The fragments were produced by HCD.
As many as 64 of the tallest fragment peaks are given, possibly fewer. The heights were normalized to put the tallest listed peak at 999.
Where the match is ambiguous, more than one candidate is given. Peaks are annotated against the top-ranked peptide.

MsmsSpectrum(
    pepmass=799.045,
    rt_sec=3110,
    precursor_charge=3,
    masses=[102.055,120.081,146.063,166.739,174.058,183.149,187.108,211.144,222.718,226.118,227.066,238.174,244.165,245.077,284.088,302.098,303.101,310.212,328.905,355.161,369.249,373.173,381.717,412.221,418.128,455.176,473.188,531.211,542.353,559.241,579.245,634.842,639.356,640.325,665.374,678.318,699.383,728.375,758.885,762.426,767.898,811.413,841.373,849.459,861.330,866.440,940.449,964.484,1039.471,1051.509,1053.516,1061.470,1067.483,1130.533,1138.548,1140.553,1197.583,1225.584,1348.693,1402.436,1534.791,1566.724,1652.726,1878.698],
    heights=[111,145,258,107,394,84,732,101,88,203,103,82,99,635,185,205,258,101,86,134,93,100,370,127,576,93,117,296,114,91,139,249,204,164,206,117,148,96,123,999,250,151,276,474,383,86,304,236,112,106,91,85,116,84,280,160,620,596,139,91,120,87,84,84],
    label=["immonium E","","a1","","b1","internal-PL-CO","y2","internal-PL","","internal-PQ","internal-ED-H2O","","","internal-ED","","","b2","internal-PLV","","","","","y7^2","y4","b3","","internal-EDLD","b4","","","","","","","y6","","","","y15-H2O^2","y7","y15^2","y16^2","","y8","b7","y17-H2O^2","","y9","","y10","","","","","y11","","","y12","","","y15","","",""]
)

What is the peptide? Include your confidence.
[+42.0106]-MEDLDQSPLVSSSDSPPRPQPA [99%]

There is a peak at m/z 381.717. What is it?
What appears at m/z 381.717 is y7^2, namely the last 7 residues (PPRPQPA), charge 2+.

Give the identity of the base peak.
mz=762.426; ion=y7; description=the last 7 residues (PPRPQPA), charge 1+

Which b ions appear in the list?
b1, b2, b3, b4 and b7.

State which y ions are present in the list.
y2, y4, y6, y7, y8, y9, y10, y11, y12, y15 and y16.